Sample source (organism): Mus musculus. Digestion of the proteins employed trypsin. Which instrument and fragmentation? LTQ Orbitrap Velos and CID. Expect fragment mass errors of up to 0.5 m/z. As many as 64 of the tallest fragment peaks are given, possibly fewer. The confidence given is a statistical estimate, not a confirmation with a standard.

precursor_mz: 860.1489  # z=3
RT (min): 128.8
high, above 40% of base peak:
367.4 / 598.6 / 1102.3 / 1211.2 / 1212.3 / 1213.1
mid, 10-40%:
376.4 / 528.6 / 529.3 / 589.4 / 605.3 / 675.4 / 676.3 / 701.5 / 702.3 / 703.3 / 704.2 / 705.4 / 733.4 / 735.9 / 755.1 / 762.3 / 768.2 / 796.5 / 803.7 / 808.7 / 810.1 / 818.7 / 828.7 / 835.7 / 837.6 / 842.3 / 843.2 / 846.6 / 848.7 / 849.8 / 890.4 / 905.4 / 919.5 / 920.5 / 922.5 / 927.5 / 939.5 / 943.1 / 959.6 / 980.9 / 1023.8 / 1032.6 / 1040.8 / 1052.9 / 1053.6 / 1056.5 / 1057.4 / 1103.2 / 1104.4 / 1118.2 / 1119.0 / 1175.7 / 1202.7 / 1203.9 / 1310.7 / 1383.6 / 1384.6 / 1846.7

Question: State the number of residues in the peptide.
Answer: Peptide length = 15 residues.

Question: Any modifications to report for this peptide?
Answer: Yes. Present: a TMT 6/10/11-plex tag on the N-terminus, N-ethylmaleimide on C3, a TMT 6/10/11-plex tag on K14 and a TMT 6/10/11-plex tag on K15.

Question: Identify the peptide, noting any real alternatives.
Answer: (+229.16)-LMC(+125.05)PQEIVDYIADK(+229.16)K(+229.16) [confident]

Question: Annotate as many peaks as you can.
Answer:
  598.6 y6++
  367.4 y2++
  1102.3 b14++
  702.3 b3
  1056.5 b6
  1119.0 y14++
  919.5 y4
  376.4 y1
  939.5 y12++
  1383.6 b9
  703.3 b3 isotope
  733.4 y2
  705.4 y8++
  1032.6 y5
  920.5 y4 isotope
  890.4 y11++
  1052.9 y13++
  1310.7 y7
  1057.4 b6 isotope
  927.5 b5
  762.3 y9++

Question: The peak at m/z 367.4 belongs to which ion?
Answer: m/z: 367.4 | Ion: y2++ | Description: the last 2 residues (KK), charge 2+

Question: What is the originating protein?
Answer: Acyl carrier protein, mitochondrial (Ndufab1, Q9CR21), residues 138 to 152.